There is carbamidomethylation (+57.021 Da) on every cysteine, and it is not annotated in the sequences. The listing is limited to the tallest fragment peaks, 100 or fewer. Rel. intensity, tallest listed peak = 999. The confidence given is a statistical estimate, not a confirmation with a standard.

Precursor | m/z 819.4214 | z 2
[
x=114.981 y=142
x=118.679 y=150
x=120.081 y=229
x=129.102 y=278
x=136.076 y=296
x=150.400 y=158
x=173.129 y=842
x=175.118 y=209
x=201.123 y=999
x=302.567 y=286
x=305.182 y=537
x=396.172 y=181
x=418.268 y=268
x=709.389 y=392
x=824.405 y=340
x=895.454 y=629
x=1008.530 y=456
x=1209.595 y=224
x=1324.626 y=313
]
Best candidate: SLLDSNLADGAYISAK 99%
PTMs: none | Formula: C71H116N18O26 | Theoretical neutral mass: 1636.8308 Da | Explained intensity: 80% | Bonds covered: 9 of 15 | Source protein: Glutamate synthase [NADH] (ASPBRDRAFT_195651, A0A1L9UMR5) | Organism: Aspergillus brasiliensis | Precursor neutral mass: 1636.828 Da | Order not fixed by the main ion series: S1-L2, S5-N6, G10-Y12, S14-K16
Ion assignments:
129.102: y1-H2O
136.076: immonium Y
173.129: a2
201.123: b2
305.182: y3
418.268: y4
709.389: y7
824.405: y8
895.454: y9
1008.530: y10
1209.595: y12
1324.626: y13

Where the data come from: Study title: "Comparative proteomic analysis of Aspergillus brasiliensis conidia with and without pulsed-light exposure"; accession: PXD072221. Sample origin: Aspergillus brasiliensis CBS 101740. Recorded for this sample: strain: CBS 101740; material: conidia; treatment: untreated control; dose: 0 J/cm2. Proteins were digested with trypsin. Recorded on Q Exactive HF.